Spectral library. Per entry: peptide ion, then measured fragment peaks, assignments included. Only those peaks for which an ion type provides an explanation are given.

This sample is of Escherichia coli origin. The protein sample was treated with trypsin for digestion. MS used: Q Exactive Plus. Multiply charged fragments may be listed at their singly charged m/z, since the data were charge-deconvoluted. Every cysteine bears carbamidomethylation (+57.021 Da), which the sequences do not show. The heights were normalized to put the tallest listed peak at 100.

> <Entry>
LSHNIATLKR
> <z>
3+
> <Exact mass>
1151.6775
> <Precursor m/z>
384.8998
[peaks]
(110.072,32) "immonium H"
(173.129,13) "a2+"
(175.119,25) "y1+"
(200.139,6) "y3-NH3++"
(201.123,4) "b2+"
(225.098,22) "internal SH"
(252.109,8) "internal HN"
(259.177,5) "y4++"
(303.215,17) "y2+"
(339.141,7) "internal SHN"
(408.258,9) "y7++"
(416.297,16) "y3+"
(424.229,4) "a4+"
(452.227,14) "b4+"
(511.297,6) "y9-H2O++"
(517.346,55) "y4+"
(537.315,32) "a5+"
(565.308,10) "b5+"
(588.383,26) "y5+"
(701.463,6) "y6+"
(815.508,37) "y7+"
(934.557,30) "y8-H2O+"
(952.569,100) "y8+"
(1021.591,14) "y9-H2O+"
(1039.600,95) "y9+"
(1152.688,27) "prec+"
Match confidence: high

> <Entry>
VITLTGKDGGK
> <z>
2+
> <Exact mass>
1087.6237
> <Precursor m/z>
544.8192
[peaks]
(129.102,16) "y1-H2O+"
(185.165,98) "a2+"
(187.144,7) "internal IT-CO"
(213.159,39) "b2+"
(215.140,5) "internal IT"
(314.208,6) "b3+"
(438.742,33) "y9++"
(495.284,13) "y10++"
(504.277,4) "y5+"
(561.301,20) "y6+"
(662.352,46) "y7+"
(775.428,23) "y8+"
(876.479,100) "y9+"
(1088.624,49) "prec+"
Match confidence: high